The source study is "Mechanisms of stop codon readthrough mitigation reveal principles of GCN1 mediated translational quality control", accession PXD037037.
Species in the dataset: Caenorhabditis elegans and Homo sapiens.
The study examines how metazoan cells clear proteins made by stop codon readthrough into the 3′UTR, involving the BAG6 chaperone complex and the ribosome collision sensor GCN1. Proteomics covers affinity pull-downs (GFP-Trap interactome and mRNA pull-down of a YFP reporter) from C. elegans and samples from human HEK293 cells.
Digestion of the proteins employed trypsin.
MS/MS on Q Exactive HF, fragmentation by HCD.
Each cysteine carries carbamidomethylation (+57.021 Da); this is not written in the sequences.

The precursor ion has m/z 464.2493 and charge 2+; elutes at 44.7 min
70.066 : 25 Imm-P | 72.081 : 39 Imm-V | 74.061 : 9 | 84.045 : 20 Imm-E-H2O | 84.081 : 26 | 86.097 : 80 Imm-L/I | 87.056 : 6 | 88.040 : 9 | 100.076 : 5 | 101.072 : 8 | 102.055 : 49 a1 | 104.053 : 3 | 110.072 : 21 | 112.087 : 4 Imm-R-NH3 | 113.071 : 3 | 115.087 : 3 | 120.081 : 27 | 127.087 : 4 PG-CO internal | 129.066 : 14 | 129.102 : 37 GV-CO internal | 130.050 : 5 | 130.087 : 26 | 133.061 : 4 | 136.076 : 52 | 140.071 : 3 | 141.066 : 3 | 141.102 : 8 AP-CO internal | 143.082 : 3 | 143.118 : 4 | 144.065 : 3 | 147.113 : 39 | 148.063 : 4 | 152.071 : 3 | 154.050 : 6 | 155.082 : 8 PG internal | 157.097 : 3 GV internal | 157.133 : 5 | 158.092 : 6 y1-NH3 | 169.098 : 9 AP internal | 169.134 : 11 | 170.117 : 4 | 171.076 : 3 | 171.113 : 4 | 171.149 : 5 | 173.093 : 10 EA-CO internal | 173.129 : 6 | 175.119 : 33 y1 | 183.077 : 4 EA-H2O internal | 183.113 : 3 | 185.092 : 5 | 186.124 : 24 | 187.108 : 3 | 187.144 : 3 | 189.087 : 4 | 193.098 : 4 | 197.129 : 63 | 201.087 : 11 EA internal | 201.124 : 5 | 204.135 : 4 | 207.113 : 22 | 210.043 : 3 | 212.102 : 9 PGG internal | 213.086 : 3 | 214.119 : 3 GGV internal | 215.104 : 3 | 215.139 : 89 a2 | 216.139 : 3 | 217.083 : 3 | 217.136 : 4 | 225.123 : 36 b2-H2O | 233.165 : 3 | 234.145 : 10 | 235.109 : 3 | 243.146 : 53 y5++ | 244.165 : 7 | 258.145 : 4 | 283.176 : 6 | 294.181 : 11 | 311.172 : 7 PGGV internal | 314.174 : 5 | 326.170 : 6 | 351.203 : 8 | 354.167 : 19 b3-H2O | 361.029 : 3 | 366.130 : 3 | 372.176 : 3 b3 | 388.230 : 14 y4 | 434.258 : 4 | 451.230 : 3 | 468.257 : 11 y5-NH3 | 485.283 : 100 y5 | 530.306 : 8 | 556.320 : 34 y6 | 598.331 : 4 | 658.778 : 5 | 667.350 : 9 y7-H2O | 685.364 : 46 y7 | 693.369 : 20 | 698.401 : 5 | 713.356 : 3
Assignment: EIEAPGGVR
Confidence: 0.99
Other possibilities: none in contention
Chemical formula: C39H66N12O14
Precursor mass error: +2.0 ppm
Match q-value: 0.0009
Precursor neutral mass: 926.484 Da
Order taken from the database: E1-I2, G6-V8